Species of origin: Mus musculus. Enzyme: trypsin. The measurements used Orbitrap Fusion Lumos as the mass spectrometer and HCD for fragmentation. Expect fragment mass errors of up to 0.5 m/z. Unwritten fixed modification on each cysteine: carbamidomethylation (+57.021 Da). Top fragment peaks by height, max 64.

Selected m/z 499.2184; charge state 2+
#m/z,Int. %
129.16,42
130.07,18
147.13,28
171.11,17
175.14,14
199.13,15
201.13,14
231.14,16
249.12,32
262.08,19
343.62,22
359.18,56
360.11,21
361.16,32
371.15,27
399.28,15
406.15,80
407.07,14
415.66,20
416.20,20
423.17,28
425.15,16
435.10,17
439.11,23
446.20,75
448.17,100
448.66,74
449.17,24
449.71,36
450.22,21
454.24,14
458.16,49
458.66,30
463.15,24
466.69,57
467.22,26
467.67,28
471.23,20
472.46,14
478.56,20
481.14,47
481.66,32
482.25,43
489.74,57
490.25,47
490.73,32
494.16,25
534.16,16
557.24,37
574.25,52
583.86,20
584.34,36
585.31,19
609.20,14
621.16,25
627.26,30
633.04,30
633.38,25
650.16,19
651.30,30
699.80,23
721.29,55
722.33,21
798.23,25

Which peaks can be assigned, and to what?
129.16  y1-H2O
147.13  y1
249.12  a2
262.08  y2
359.18  y3
361.16  y6++
406.15  b3-H2O
407.07  b3-H2O 13C
446.20  y4
490.25  precursor-H2O++
534.16  b4-H2O
574.25  y5
621.16  b5-H2O
721.29  y6
722.33  y6 13C

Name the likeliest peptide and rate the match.
EFM[+15.9949]QSPDK
Match probability: 0.99
Other possibilities: -

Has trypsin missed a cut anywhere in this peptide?
It has none.

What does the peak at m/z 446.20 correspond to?
The identity of the m/z 446.20 peak is y4: the last 4 residues (SPDK), charge 1+.

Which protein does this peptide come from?
Proton-activated chloride channel (Pacc1, Q9D771), residues 209 to 216.

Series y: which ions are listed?
y1, y2, y3, y4, y5 and y6.